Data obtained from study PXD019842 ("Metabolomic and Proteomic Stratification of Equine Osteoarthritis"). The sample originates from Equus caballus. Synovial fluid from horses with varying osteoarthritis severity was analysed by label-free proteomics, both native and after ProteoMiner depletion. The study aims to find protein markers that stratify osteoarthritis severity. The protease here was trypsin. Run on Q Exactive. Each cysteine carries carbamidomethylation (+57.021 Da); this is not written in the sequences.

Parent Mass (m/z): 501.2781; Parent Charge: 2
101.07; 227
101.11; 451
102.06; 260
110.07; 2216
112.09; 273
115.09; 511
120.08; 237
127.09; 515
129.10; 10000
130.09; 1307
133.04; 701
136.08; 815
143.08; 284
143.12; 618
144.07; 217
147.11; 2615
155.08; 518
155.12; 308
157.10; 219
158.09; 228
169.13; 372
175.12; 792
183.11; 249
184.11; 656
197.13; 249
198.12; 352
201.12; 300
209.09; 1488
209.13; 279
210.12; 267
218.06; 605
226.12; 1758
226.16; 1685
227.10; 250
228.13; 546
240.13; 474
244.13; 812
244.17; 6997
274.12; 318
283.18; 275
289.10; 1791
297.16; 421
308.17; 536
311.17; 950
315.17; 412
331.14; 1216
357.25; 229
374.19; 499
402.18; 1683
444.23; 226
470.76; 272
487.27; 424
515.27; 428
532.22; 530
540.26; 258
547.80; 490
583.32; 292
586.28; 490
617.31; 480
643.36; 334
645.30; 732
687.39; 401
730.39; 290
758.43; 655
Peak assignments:
147.11 y1 +K
244.17 y2 +P
357.25 y3 +I
687.39 y6 +GCL
244.13 b2 +DK
315.17 b3 +A
532.22 b5 +GC
645.30 b6 +L
129.10 y1-18
130.09 y1-17
226.16 y2-18
226.12 b2-18
227.10 b2-17
297.16 b3-18
617.31 a6
289.10 internal AGC
331.14 internal GCL
402.18 internal AGCL
444.23 internal GCLI
101.11 Imm-K
133.04 Imm-C(cam)
Leading candidate: DKAGCLIPK - 99%
Chemical formula: C43H76N12O13S
Calculated monoisotopic mass: 1000.5376 Da
Precursor error: +4.1 ppm
Explained intensity: 63%
Bonds covered: 6 of 8
Protein match: Albumin (ALB, A0A3Q2I2E9)
Protein's organism: Equus caballus
Termini: one end was not made by the enzyme
Stretches of unproven order: D1-K2, G4-C5